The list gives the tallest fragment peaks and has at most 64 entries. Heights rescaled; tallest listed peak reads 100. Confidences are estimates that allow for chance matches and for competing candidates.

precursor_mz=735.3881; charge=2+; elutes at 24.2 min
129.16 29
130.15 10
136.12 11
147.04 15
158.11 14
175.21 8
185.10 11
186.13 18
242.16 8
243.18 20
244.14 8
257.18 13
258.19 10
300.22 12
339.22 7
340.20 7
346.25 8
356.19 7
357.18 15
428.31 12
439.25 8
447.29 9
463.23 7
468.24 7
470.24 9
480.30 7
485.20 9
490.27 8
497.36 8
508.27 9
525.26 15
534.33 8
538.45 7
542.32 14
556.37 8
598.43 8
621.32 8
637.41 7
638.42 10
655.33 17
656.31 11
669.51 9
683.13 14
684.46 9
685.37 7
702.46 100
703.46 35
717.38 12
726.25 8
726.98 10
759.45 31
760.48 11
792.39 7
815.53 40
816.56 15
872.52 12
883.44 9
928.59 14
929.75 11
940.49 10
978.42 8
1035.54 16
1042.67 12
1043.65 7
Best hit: [+57.0215]-GANQNIIPASTGAAK - 0.70 / none of these - 0.30
Precursor neutral mass: 1468.762 Da
Fragment ions:
129.16 → y1-H2O
147.04 → y1
158.11 → a2
186.13 → b2
300.22 → b3
346.25 → y4
428.31 → b4
447.29 → y5
525.26 → b5-NH3
534.33 → y6
542.32 → b5
637.41 → b6-H2O
638.42 → b6-NH3
655.33 → b6
684.46 → y8-H2O
702.46 → y8
703.46 → y8 isotope
815.53 → y9
816.56 → y9 isotope
928.59 → y10
1042.67 → y11
1043.65 → y11 isotope

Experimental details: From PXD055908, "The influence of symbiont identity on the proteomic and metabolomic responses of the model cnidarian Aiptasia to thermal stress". Source species: Exaiptasia diaphana. Sample conditions: material: host tissue fraction (symbionts removed). Enzyme used for proteolysis: trypsin. Mass spectrometer: Orbitrap Fusion Lumos. Fragmentation method: HCD. Expect fragment mass errors of up to 0.5 m/z.